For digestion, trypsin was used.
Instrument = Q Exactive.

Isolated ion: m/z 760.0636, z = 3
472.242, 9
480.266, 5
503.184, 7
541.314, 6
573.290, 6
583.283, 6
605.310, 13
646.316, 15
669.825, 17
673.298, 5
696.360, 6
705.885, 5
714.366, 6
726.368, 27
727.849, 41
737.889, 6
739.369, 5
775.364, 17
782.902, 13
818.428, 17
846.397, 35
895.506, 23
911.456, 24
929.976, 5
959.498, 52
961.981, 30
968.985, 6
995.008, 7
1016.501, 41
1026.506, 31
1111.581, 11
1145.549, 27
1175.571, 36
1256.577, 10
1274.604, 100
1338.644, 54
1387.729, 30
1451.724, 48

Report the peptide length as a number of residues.
The peptide has 20 residues.

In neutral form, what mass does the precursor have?
From (m/z − 1.00728) × 3 we get 2277.169 Da.

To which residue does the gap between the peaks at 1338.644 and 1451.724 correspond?
The gap equals 113.080 and corresponds to leucine or isoleucine (L/I), which has a residue mass of 113.084.

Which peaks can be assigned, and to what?
y(5) (605.310), y(8) +PEK (959.498), y(10) +SE (1175.571), y(11) +Y (1338.644), y(11)++ (669.825), y(12) +I (1451.724), y(12)++ (726.368), y(13)++ +I (782.902), y(14)++ +A (818.428), y(16)++ +GE (911.456), y(17)++ +T (961.981), y(18)++ +E (1026.506), b(7) (714.366), y(5)-CH4SO (541.314), y(8)-CH4SO (895.506), y(10)-CH4SO (1111.581), y(12)-CH4SO (1387.729), b(7)-H2O (696.360)

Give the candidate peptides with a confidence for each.
LIETGEAIIYSEPEKPVM[+15.9949]SR (firm, 99%)

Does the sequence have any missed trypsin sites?
No missed cleavages.

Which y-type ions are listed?
y5, y8, y10, y11, y12, y13, y14, y16, y17 and y18.